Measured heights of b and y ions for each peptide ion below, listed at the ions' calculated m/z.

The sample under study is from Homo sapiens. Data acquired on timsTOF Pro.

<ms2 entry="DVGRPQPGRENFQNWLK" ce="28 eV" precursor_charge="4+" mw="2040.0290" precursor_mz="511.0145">
<mz_values>260.197 428.225 446.276 525.278 560.319 603.802 653.337 677.337 688.378 694.857 1078.532 1595.767</mz_values>
<intensity_values>100.0 13.4 65.7 70.2 74.6 85.1 71.6 88.0 31.3 62.7 13.4 26.9</intensity_values>
<label>"y2" "b4" "y3" "b5" "y4" "b11++" "b6" "b12++" "y5" "y11++" "y8" "b14"</label>
</ms2>

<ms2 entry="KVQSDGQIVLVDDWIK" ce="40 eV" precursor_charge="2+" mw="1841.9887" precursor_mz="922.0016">
<mz_values>446.276 558.288 561.303 676.330 743.368 775.398 856.452 888.483 1068.605 1100.635 1167.673 1228.694 1285.715</mz_values>
<intensity_values>91.7 73.3 100.0 30.0 75.0 33.3 36.7 18.3 80.0 98.3 31.7 51.7 15.0</intensity_values>
<label>"y3" "b5" "y4" "y5" "b7" "y6" "b8" "y7" "b10" "y9" "b11" "y10" "y11"</label>
</ms2>

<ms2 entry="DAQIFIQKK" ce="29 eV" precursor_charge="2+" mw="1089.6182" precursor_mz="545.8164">
<mz_values>275.208 403.266 428.214 516.350 663.419 776.503</mz_values>
<intensity_values>53.3 49.5 47.6 10.5 100.0 34.3</intensity_values>
<label>"y2" "y3" "b4" "y4" "y5" "y6"</label>
</ms2>

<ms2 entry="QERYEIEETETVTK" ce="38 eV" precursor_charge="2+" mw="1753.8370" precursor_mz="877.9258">
<mz_values>347.229 448.277 577.273 706.315 807.409 1178.532 1307.575 1608.739</mz_values>
<intensity_values>100.0 37.8 44.6 28.4 45.9 83.8 85.2 40.6</intensity_values>
<label>"y3" "y4" "b4" "b5" "y7" "b9" "b10" "b13"</label>
</ms2>